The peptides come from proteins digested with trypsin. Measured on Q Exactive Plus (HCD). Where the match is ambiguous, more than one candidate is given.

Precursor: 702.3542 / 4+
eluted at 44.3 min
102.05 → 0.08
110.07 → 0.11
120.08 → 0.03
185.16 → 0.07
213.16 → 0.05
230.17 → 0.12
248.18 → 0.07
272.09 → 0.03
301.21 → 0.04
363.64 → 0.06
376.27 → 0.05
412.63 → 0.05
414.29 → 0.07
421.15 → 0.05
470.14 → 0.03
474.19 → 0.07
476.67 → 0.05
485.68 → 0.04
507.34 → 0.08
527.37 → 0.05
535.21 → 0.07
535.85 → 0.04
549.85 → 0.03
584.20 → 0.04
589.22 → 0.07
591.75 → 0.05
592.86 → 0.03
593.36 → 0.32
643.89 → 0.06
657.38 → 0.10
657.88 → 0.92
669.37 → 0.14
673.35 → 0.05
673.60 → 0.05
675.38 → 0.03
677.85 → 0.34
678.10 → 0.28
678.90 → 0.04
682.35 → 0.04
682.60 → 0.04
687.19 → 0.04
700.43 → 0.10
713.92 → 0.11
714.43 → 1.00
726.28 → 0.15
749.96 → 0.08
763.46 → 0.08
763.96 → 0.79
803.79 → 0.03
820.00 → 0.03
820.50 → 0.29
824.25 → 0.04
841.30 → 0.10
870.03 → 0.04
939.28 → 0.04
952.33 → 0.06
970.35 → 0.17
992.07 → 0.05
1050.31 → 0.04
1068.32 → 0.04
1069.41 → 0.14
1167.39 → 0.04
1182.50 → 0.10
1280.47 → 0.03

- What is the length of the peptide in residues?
  Number of residues: 20.

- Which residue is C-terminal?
  D (aspartate).

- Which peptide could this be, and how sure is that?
  [+229.1629]-ALLEK[+229.1629]GDELVLVEDHDRDS[+79.9663]D
Confidence: almost certain, 99%

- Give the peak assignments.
  102.05 → imm(E)
110.07 → imm(H)
185.16 → int(LV-CO)
213.16 → int(LV)
230.17 → whole tag
301.21 → b1
363.64 → y6-H3PO4^2+
412.63 → y6^2+
414.29 → b2
421.15 → y7-H3PO4^2+
470.14 → y7^2+
474.19 → y4-H3PO4
485.68 → y8-H3PO4^2+
507.34 → b5^2+
527.37 → b3
535.21 → y9-H3PO4^2+
535.85 → b6^2+
584.20 → y9^2+
589.22 → y5-H3PO4
591.75 → y10-H3PO4^2+
593.36 → b7^2+
657.88 → b8^2+
677.85 → precursor-H3PO4^4+
678.10 → precursor-H3PO4^4+ isotope
687.19 → y5
714.43 → b9^2+
726.28 → y6-H3PO4
763.96 → b10^2+
820.50 → b11^2+
824.25 → y6
841.30 → y7-H3PO4
870.03 → b12^2+
939.28 → y7
970.35 → y8-H3PO4
992.07 → b14^2+
1050.31 → y8-H2O
1068.32 → y8
1069.41 → y9-H3PO4
1167.39 → y9
1182.50 → y10-H3PO4
1280.47 → y10

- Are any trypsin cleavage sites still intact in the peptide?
  The enzyme failed to cut after K5 and R17, giving a count of 2.

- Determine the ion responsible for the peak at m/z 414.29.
  The peak at m/z 414.29 is assigned to b2, which represents the first 2 residues (AL), charge 1+.